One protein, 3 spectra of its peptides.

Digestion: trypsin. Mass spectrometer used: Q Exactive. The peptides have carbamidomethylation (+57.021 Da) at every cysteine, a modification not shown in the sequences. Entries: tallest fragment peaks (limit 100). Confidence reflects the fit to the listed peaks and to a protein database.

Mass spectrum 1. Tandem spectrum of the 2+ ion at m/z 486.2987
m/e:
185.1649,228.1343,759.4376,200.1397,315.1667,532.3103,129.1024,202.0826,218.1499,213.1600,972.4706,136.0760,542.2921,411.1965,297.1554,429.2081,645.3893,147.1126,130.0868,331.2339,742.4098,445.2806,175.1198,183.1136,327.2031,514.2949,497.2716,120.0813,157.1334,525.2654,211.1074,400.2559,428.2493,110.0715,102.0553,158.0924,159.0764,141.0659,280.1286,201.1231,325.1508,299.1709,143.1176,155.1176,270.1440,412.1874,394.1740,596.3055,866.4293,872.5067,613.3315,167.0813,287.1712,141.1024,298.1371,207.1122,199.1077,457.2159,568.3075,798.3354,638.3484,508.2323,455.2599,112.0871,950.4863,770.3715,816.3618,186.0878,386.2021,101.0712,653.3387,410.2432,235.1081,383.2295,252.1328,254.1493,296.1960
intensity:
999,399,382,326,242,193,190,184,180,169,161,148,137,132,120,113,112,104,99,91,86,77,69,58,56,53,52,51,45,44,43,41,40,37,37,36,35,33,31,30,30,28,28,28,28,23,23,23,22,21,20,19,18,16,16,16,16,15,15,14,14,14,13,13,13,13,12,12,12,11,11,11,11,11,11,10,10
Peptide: VINLSNIAK [0.99]
Ion assignments: 129.1024: y1-H2O | 130.0868: y1-NH3 | 147.1126: y1 | 185.1649: a2 | 200.1397: y2-H2O | 201.1231: y2-NH3 | 202.0826: SN internal | 213.1600: b2 | 218.1499: y2 | 228.1343: IN internal | 297.1554: NLS-H2O internal | 299.1709: NIA internal | 315.1667: NLS internal | 327.2031: b3 | 331.2339: y3 | 386.2021: SNIA internal | 428.2493: y4-NH3 | 429.2081: NLSN internal | 445.2806: y4 | 514.2949: y5-H2O | 532.3103: y5 | 645.3893: y6 | 742.4098: y7-NH3 | 759.4376: y7

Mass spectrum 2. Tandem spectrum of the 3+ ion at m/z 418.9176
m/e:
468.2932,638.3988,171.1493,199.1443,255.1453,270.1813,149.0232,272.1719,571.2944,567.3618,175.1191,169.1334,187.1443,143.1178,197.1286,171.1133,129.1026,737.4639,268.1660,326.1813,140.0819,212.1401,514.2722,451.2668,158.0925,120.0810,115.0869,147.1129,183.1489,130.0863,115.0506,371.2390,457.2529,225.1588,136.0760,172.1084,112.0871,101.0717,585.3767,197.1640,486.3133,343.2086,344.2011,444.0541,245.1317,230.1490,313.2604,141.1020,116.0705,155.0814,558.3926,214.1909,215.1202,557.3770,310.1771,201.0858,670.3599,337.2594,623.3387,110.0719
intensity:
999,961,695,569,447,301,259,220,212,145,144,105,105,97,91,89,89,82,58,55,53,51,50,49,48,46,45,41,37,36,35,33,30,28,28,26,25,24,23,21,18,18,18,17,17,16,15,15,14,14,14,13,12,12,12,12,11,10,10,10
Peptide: KIIMVVGGGGPAR [0.98]
Ion assignments: 112.0871: imm(R-NH3) | 158.0925: y1-NH3 | 169.1334: b3-H2O++ | 172.1084: y3++ | 175.1191: y1 | 214.1909: a2 | 225.1588: b2-NH3 | 326.1813: y3-NH3 | 337.2594: b3-H2O | 343.2086: y3 | 344.2011: IMV internal | 371.2390: b7++ | 457.2529: y5 | 486.3133: b4 | 514.2722: y6 | 567.3618: b5-H2O | 571.2944: y7 | 585.3767: b5 | 670.3599: y8
Probable co-eluting peptide: VVAVPVPR/2 at m/z 418.77, with 199.1443: b2 | 270.1813: b3 | 272.1719: y2 | 468.2932: y4 | 638.3988: y6 | 737.4639: y7

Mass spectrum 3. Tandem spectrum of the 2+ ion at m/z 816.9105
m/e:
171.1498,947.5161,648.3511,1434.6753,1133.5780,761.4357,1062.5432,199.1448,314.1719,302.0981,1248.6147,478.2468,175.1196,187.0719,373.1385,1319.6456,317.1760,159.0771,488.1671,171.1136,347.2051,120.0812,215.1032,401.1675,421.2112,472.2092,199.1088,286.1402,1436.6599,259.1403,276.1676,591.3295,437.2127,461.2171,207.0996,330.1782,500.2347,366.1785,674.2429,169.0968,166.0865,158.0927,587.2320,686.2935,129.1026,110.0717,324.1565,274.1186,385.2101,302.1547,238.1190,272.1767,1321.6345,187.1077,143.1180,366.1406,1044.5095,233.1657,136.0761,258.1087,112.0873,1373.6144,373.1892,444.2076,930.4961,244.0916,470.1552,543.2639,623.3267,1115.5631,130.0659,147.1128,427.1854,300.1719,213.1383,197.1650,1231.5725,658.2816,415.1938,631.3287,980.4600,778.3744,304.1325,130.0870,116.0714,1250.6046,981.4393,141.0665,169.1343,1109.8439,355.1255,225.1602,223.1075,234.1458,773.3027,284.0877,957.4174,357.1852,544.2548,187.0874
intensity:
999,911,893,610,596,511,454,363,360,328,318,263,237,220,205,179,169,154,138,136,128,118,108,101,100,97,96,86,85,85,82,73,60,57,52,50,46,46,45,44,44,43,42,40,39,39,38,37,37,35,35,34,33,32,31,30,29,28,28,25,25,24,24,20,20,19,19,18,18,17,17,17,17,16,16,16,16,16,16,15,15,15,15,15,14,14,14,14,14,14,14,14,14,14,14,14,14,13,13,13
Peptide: VVDADADWIGIMATR [0.99]
Ion assignments: 112.0873: imm(R-NH3) | 143.1180: IG-CO internal | 158.0927: y1-NH3 | 159.0771: DA-CO internal | 171.1136: IG internal | 171.1498: a2 | 175.1196: y1 | 187.0719: DA internal | 187.1077: VD-CO internal | 199.1448: b2 | 215.1032: VD internal | 258.1087: ADA internal | 259.1403: y2-NH3 | 272.1767: WI-CO internal | 276.1676: y2 | 286.1402: VDA internal | 300.1719: WI internal | 302.0981: DAD internal | 302.1547: GIM internal | 304.1325: MAT internal | 314.1719: b3 | 330.1782: y3-NH3 | 347.2051: y3 | 373.1385: DADA internal | 373.1892: GIMA internal | 385.2101: b4 | 401.1675: VDAD internal | 461.2171: y4-NH3 | 478.2468: y4 | 500.2347: b5 | 591.3295: y5 | 631.3287: y6-NH3 | 648.3511: y6 | 761.4357: y7 | 930.4961: y8-NH3 | 947.5161: y8 | 1062.5432: y9 | 1115.5631: y10-H2O | 1133.5780: y10 | 1231.5725: y11-NH3 | 1248.6147: y11 | 1319.6456: y12 | 1434.6753: y13

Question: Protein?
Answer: Uridylate kinase (FUT82_03945, A0A0B7GRS4, Treponema phagedenis).

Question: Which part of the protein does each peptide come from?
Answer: KIIMVVGGGGPAR (40-52), VVDADADWIGIMATR (66-80), VINLSNIAK (140-148).

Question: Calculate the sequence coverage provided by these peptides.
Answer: 37 of its 228 residues (16%).